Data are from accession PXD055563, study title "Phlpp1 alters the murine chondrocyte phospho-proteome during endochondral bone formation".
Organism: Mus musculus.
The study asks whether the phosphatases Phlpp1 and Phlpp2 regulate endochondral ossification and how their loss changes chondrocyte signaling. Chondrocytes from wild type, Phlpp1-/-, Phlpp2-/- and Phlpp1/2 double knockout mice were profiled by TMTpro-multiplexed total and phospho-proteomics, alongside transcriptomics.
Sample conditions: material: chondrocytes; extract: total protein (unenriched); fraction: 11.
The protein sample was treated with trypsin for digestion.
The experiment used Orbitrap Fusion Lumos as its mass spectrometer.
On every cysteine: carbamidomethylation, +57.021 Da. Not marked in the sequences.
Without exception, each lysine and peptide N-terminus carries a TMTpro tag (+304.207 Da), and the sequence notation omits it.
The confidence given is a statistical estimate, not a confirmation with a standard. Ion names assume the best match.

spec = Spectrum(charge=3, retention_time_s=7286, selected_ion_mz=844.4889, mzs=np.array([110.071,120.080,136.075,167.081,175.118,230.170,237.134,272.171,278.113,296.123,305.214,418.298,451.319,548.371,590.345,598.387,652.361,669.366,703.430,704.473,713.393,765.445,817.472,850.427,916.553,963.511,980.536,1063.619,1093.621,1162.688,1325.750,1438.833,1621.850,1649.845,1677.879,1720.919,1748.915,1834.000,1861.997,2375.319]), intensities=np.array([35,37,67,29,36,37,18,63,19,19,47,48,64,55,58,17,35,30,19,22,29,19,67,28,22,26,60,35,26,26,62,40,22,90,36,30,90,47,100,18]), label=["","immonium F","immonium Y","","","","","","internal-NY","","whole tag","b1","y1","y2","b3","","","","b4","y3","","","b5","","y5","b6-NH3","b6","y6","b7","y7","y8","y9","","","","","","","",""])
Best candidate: LGDLNYLIYVFPDRPK
Confidence: almost certain
Modifications: only the fixed ones
Elemental formula: C108[13C]14H189N23[15N]4O30
Precursor mass error: +0.2 ppm
Intensity explained: 49%
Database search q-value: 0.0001